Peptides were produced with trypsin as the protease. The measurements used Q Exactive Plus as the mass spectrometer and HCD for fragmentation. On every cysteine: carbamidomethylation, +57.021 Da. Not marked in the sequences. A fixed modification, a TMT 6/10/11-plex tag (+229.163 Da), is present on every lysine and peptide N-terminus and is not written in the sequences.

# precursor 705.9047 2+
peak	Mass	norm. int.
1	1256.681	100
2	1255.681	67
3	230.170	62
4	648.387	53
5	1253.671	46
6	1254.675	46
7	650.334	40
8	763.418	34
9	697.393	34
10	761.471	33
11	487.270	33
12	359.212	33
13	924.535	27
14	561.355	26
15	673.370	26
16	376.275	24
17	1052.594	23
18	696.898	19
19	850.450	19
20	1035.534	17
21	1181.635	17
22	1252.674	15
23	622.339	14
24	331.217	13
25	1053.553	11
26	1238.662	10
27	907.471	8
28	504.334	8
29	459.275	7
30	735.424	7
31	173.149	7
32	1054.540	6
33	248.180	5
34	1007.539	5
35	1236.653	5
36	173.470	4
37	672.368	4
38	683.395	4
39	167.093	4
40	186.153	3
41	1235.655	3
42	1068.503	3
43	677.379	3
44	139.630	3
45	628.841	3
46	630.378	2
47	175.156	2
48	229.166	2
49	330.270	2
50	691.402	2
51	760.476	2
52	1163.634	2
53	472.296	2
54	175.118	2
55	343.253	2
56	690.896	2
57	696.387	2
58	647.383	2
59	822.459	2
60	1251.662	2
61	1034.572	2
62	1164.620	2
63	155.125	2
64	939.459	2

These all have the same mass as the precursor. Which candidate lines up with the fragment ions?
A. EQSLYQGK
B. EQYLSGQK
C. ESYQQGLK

Selected: B, EQYLSGQK.

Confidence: very strong
Marked peaks: 230.17 (whole tag), 331.22 (a1), 359.21 (b1), 376.28 (y1), 459.28 (a2), 487.27 (b2), 504.33 (y2), 561.36 (y3), 622.34 (a3), 630.38 (y4-H2O), 648.39 (y4), 650.33 (b3), 696.90 (precursor-H2O^2), 697.39 (precursor-NH3^2), 735.42 (a4), 761.47 (y5), 763.42 (b4), 822.46 (a5), 850.45 (b5), 907.47 (b6), 924.54 (y6), 1007.54 (a7), 1034.57 (y7-H2O), 1035.53 (b7), 1052.59 (y7)